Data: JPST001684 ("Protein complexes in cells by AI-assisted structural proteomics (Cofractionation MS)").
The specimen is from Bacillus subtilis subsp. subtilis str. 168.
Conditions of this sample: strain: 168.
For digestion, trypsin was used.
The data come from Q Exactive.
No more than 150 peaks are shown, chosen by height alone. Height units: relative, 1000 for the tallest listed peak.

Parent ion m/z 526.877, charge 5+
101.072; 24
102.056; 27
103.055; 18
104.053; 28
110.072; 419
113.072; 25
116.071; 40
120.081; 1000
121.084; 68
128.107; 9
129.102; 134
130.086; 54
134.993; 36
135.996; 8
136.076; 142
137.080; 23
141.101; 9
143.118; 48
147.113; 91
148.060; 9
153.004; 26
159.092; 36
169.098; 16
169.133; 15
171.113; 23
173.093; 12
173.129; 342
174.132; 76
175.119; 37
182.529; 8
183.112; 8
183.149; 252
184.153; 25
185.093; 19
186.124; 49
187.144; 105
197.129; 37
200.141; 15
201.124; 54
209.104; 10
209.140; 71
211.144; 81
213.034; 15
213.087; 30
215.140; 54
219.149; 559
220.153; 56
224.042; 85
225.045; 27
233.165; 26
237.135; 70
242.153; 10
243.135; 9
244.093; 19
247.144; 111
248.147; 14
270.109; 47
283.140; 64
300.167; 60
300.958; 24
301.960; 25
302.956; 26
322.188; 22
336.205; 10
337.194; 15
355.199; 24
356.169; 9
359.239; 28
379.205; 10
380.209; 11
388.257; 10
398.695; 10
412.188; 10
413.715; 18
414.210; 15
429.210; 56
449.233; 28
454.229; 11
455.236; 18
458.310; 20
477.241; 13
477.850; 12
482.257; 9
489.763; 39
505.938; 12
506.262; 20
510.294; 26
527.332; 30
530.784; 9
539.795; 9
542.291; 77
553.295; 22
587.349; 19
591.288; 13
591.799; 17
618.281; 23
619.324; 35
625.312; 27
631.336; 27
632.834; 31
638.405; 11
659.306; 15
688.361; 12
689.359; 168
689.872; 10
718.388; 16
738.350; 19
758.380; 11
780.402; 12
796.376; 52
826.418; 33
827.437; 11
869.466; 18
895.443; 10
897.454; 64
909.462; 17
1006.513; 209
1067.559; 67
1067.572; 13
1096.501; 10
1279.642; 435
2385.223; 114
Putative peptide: FVPLGKNEMVHVPDGIAHFLEH[Oxidation]K - 90%
Modified residues: oxidation on H22
Formula: C121H184N32O32S
Theoretical neutral mass: 2629.3475 Da
Share of listed intensity explained: 66%
Cleavages seen: 12 of 22
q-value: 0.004
From protein: Uncharacterized zinc protease YmfH (ymfH, O31766)
Location: 51-73
Residues the ladder does not order: F1-V2, P3-V10, H11-V12, G15-I16
Annotation: 147.113 -> y1; 300.167 -> y2; 429.210 -> y3; 542.291 -> y4; 689.359 -> y5; 826.418 -> y6; 413.715 -> y6++; 897.454 -> y7; 449.233 -> y7++; 1067.559 -> y9; 591.799 -> y10++; 1279.642 -> y11; 758.380 -> y13++; 247.144 -> b2; 129.102 -> y1-H2O; 130.086 -> y1-NH3; 283.140 -> y2-NH3; 412.188 -> y3-NH3; 219.149 -> a2; 143.118 -> int(LG-CO); 169.133 -> int(VP-CO); 171.113 -> int(LG); 183.149 -> int(PL-CO); 185.093 -> int(PD-CO); 186.124 -> int(GK); 197.129 -> int(VP); 209.104 -> int(AH); 209.140 -> int(VH-CO); 211.144 -> int(PL); 213.087 -> int(PD); 215.140 -> int(LE-CO); 237.135 -> int(VH); 243.135 -> int(LE); 244.093 -> int(NE); 270.109 -> int(PDG); 322.188 -> int(IAH); 336.205 -> int(VHV); 356.169 -> int(AHF); 454.229 -> int(PDGIA); 591.288 -> int(PDGIAH); 102.056 -> immonium E; 104.053 -> immonium M; 110.072 -> immonium H; 120.081 -> immonium F; 121.084 -> immonium F isotope; 184.153 -> int(PL-CO) isotope; 220.153 -> a2 isotope; 248.147 -> b2 isotope